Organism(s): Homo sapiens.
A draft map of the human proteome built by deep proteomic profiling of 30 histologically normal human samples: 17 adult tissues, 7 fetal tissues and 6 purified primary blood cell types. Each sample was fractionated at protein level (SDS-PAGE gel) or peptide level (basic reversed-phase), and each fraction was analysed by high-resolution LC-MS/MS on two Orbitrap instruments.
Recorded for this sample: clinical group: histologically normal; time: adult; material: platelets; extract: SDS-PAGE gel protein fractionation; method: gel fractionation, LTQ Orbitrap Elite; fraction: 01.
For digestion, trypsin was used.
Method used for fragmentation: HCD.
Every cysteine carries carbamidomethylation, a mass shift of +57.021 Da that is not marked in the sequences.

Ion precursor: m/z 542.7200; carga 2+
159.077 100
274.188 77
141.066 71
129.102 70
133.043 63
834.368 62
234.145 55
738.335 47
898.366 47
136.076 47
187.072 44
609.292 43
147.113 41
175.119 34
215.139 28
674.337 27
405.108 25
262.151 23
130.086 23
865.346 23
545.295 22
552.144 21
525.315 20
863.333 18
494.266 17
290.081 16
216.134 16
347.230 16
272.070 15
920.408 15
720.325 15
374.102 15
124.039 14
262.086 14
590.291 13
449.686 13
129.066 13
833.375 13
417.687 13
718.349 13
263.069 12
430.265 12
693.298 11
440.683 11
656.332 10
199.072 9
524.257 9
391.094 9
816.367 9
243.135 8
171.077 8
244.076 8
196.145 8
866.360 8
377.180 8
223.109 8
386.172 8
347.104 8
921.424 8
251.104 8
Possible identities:
1. GECEDM(+15.99)LSK (0.99)
Modified residues: oxidation on M6
Molecular formula: C41H69N11O19S2
Backbone bonds with an ion: 7 of 8
Protein: Multimerin-1 (MMRN1, Q13201)
Location: 590-598
Observed mass: 1083.425 Da
Stretches of unproven order: G1-E2
Labelled peaks:
| m/z | ion |
|---|---|
| 159.077 | a2 |
| 129.102 | y1-H2O |
| 133.043 | imm(C(cam)) |
| 834.368 | y7-CH4SO |
| 234.145 | y2 |
| 738.335 | y6 |
| 898.366 | y7 |
| 187.072 | b2 |
| 609.292 | y5 |
| 147.113 | y1 |
| 674.337 | y6-CH4SO |
| 405.108 | internal-CED |
| 130.086 | y1-NH3 |
| 545.295 | y5-CH4SO |
| 552.144 | internal-CEDM(+15.99) |
| 494.266 | y4 |
| 216.134 | y2-H2O |
| 347.230 | y3 |
| 720.325 | y6-H2O |
| 449.686 | y7++ |
| 417.687 | y7-CH4SO++ |
| 430.265 | y4-CH4SO |
| 440.683 | y7-H2O++ |
| 347.104 | b3 |